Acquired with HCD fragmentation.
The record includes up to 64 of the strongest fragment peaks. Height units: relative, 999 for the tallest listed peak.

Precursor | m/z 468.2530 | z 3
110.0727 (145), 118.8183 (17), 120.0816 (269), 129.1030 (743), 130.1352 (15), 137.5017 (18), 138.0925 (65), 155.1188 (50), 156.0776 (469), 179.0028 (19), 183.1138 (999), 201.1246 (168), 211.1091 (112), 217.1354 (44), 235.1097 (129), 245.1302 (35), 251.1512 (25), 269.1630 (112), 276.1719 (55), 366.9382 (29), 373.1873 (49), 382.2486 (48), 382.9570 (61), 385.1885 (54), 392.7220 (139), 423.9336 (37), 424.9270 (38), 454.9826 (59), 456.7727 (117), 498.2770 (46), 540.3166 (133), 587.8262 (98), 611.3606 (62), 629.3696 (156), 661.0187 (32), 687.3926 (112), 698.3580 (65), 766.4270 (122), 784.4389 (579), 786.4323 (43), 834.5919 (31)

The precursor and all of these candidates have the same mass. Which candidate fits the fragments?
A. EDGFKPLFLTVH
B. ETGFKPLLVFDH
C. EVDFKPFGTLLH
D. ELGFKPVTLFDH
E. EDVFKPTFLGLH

C, that is, EVDFKPFGTLLH.

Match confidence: secure, 99%
Peak identities:
* 784.44 = y7
* 156.08 = y1
* 120.08 = imm. F
* 201.12 = a2
* 629.37 = int PFGTLL
* 110.07 = imm. H
* 392.72 = y7++
* 540.32 = y5
* 766.43 = y7-H2O
* 456.77 = y8++
* 269.16 = y2
* 211.11 = b2-H2O
* 687.39 = y6
* 587.83 = y10++
* 698.36 = b6-H2O
* 276.17 = int FK
* 382.25 = y3
* 217.14 = int PF-CO
* 245.13 = int PF
* 251.15 = y2-H2O